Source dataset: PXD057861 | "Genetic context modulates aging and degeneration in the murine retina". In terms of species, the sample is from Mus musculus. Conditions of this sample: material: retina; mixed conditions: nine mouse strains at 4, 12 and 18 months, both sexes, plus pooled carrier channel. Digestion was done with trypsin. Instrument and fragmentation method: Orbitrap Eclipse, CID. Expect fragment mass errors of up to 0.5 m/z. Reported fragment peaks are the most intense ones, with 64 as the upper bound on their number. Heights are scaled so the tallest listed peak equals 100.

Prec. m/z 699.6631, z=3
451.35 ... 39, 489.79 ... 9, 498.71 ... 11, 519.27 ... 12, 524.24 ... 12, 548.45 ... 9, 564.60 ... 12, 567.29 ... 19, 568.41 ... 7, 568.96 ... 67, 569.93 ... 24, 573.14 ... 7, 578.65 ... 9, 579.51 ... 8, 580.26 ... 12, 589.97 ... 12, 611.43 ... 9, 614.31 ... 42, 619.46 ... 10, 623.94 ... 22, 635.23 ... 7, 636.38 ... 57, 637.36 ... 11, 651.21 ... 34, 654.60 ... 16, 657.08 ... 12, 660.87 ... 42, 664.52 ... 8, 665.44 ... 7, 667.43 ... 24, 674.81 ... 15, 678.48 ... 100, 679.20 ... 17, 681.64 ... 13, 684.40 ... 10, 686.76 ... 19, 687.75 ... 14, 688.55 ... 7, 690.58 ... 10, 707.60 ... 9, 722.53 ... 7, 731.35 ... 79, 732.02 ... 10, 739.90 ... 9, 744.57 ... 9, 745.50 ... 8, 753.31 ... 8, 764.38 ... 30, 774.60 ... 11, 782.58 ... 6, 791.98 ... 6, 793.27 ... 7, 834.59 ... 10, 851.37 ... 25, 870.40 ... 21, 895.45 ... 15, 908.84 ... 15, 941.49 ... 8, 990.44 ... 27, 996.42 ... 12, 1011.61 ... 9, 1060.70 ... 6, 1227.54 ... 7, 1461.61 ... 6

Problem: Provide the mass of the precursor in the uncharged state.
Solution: 2095.967 Da, i.e. (m/z − 1.00728) × 3.

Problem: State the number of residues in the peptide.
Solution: The peptide has 16 residues.

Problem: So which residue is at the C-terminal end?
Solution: Valine [V].

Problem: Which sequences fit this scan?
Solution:
* (tmtpro)-SSWVMTC(cam)AYAPSGNYV (almost certain, 99%)

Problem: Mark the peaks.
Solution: 451.35 = a2, 614.31 = b8^2, 636.38 = y6, 722.53 = b10-H2O^2, 731.35 = b10^2, 764.38 = b4, 870.40 = y8, 895.45 = b5, 908.84 = b14^2, 941.49 = y9, 990.44 = b15^2, 996.42 = b6, 1227.54 = b8, 1461.61 = b10

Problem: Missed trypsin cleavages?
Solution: Missed sites: 0.